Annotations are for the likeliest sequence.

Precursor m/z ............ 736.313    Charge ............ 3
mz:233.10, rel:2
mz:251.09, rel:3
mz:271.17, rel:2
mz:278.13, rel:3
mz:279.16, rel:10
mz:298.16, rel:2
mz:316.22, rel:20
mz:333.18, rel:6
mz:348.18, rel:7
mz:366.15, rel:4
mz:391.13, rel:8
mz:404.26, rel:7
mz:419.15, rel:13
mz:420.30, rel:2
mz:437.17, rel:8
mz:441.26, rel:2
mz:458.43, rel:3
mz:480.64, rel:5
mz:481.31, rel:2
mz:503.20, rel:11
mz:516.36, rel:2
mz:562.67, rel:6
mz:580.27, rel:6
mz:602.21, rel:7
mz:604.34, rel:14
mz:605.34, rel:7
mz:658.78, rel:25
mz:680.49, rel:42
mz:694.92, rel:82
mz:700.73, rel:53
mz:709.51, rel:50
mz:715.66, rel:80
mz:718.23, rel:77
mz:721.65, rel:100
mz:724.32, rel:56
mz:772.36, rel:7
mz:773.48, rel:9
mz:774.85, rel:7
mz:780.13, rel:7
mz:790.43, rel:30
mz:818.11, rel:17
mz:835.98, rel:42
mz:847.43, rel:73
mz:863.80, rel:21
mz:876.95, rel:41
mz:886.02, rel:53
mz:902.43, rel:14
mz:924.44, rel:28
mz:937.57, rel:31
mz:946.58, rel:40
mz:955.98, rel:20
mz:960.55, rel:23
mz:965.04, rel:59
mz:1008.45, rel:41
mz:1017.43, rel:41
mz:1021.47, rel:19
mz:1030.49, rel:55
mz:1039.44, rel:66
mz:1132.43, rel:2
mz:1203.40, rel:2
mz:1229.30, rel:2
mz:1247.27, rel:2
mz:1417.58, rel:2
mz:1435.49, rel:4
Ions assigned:
a2	251.09
b2	279.16
y2-NH3	316.22
y2	333.18
b3-H2O	348.18
b3	366.15
y3	404.26
b4-H2O	419.15
b4-H2O 13C	420.30
b4	437.17
y4	503.20
y5	604.34
y13-H2O 2+ or y13-NH3 2+	658.78
b14 2+	680.49
b15 2+	709.51
y6-H2O	772.36
y6-NH3	773.48
y6	790.43
y7	847.43
y17 2+	886.02
b18 2+	902.43
y19-H2O 2+	955.98
y8	960.55
y19 2+	965.04
y10	1132.43
b13	1247.27
b15	1417.58
Sequence: YDSAPATDGSGTALGWTVAWK plus an iron(III) ion in place of three protons (+52.911 Da), site not determined (confidence 90%)
Taxon: Streptomyces avidinii; Measured neutral mass: 2205.917 Da

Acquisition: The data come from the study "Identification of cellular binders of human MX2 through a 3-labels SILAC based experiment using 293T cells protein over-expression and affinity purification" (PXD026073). The analysed material came from Homo sapiens. The sample: strain: 293T; material: cell lysate; extract: streptavidin affinity purification. Digestion of the proteins employed trypsin. These spectra were measured on LTQ Orbitrap Velos. Expect fragment mass errors of up to 0.5 m/z.